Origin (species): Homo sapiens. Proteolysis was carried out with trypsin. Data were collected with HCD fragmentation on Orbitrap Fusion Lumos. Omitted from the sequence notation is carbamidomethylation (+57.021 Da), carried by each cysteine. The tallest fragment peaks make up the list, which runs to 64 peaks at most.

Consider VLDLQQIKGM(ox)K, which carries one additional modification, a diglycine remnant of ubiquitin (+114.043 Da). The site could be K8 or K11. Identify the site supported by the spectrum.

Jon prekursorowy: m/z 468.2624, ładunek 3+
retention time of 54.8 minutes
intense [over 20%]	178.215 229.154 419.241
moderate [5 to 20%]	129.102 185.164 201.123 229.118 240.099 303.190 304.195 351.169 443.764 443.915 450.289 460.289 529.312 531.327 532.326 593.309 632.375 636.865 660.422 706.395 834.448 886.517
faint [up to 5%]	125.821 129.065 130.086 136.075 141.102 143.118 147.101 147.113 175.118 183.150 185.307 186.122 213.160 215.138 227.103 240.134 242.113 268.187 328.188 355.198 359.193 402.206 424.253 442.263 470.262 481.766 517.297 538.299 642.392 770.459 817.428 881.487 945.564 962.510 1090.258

Site assignment: K8 (VLDLQQIK(gg)GM(ox)K). K8 fits y1 at 147.113 and y3 at 351.169; the alternative, K11, fails to.

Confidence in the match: 99%
Fragment assignments:
a2	185.16
y1-H2O	129.10
y3	351.17
y6	834.45
y4	593.31
y4-CH4SO	529.31
y5	706.40
y7	962.51
b2	213.16
y6-CH4SO	770.46
b3	328.19
y6-NH3	817.43
y1	147.11
y8^2	538.30
y5-CH4SO	642.39
y7^2	481.77
y1-NH3	130.09